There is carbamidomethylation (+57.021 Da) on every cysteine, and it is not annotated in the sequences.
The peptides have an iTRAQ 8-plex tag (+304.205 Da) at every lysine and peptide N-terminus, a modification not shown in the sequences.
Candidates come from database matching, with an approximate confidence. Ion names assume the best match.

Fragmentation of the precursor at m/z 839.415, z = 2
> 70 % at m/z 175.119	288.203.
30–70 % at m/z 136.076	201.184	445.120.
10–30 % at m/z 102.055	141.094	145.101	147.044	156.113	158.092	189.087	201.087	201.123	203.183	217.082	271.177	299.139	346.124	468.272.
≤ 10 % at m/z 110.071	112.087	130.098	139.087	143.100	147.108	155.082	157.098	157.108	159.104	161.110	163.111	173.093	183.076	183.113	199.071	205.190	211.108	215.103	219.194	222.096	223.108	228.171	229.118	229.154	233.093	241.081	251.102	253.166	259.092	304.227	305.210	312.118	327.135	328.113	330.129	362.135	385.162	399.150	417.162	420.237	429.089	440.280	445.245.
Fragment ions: 102.06 immonium E | 112.09 immonium R-NH3 | 136.08 immonium Y | 157.11 y1-H2O | 158.09 y1-NH3 | 175.12 y1 | 271.18 y2-NH3 | 288.20 y2 | 305.21 cleaved tag | 312.12 EEA-H2O internal | 328.11 SEE-H2O internal | 330.13 EEA internal | 346.12 SEE internal | 417.16 SEEA internal | 440.28 a1 | 468.27 b1
Peptide call: YYSEEAEVDLR (90%)
Modifications: only the fixed ones
Share of listed intensity explained: 47%
Observed mass: 1676.815 Da
Residues the ladder does not order: Y2-D9

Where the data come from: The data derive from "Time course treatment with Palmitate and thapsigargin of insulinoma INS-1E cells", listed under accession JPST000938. The analysed material came from Rattus rattus. Sample conditions: material: INS-1E insulinoma cells; strain: INS-1E. The enzyme used for digestion was trypsin. Setup: LTQ Orbitrap Velos, HCD.